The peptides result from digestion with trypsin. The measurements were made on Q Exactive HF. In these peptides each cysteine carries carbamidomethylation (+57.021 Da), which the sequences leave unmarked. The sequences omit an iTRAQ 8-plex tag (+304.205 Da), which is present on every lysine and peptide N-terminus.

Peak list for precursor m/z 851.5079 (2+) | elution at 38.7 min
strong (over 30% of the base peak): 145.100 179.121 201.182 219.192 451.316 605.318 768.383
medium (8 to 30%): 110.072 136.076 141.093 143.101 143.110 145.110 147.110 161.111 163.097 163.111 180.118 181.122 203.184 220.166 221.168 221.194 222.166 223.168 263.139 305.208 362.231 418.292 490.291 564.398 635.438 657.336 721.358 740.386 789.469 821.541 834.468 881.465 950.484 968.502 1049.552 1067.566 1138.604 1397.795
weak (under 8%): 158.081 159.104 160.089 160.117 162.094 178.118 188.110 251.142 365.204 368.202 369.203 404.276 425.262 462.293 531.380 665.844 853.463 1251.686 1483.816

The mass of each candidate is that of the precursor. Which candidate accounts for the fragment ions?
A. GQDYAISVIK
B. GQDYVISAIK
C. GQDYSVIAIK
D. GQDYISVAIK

Final answer: D, GQDYISVAIK. Number of matched b and y ions: 8 for A, 10 for B, 10 for C and 13 for D.

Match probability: 0.99
Marked peaks:
136.076	imm Y
362.231	b1
451.316	y1
462.293	a2
490.291	b2
564.398	y2
605.318	b3
635.438	y3
740.386	a4
768.383	b4
821.541	y5
881.465	b5
950.484	b6-H2O
968.502	b6
1049.552	b7-H2O
1067.566	b7
1138.604	b8
1251.686	b9